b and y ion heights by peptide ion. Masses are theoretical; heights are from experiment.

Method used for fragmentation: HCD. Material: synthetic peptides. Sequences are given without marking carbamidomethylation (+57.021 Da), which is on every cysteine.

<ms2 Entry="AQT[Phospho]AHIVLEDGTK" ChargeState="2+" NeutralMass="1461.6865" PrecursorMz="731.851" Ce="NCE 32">
<mz>147.113 200.103 248.160 305.182 381.117 420.209 506.277 541.796 549.251 589.213 662.336 702.297 761.404 801.365 874.488 1011.547 1082.584</mz>
<I>47 32 19 81 13 37 32 35 34 22 63 20 91 16 100 93 45</I>
<ion>"y1" "b2" "y2" "y3" "b3" "y4" "y9++" "y10++" "y5" "b5" "y6" "b6" "y7" "b7" "y8" "y9" "y10"</ion>
</ms2>

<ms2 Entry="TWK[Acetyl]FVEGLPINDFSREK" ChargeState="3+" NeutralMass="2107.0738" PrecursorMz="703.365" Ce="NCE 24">
<mz>288.134 458.240 553.285 605.308 638.338 702.859 704.377 752.394 825.928 833.419 890.441 895.427 910.981 1003.525 1008.511 1105.564</mz>
<I>16 10 18 4 8 20 1 22 66 1 2 3 100 3 2 11</I>
<ion>"b2" "b3" "y9++" "b4" "y11++" "y12++" "b5" "y13++" "y14++" "b6" "b7" "y7" "y15++" "b8" "y8" "y9"</ion>
</ms2>

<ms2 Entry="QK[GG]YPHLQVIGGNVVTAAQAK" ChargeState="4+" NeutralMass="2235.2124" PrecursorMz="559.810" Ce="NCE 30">
<mz>147.113 218.150 295.169 344.703 346.208 371.204 417.246 441.235 488.283 505.264 534.267 554.799 568.325 589.330 611.341 639.851 668.362 688.399 725.383 774.918 1108.590</mz>
<I>5 5 5 3 4 2 17 2 21 5 2 8 2 100 9 4 11 28 48 15 2</I>
<ion>"y1" "y2" "y6++" "y7++" "y3" "b2" "y4" "b6++" "y5" "b7++" "b3" "b8++" "y17+++" "y6" "b9++" "b10++" "b11++" "y7" "b12++" "b13++" "b8"</ion>
</ms2>

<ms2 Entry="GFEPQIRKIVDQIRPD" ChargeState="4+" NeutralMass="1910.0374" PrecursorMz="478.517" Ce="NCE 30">
<mz>205.097 231.098 387.199 494.291 500.283 526.642 569.656 620.362 628.341 676.904 740.933 743.368 789.460 842.437</mz>
<I>19 8 8 3 12 100 10 8 21 10 12 27 5 16</I>
<ion>"b2" "y2" "y3" "y12+++" "y4" "y13+++" "y14+++" "y10++" "y5" "y11++" "y12++" "y6" "y13++" "y7"</ion>
</ms2>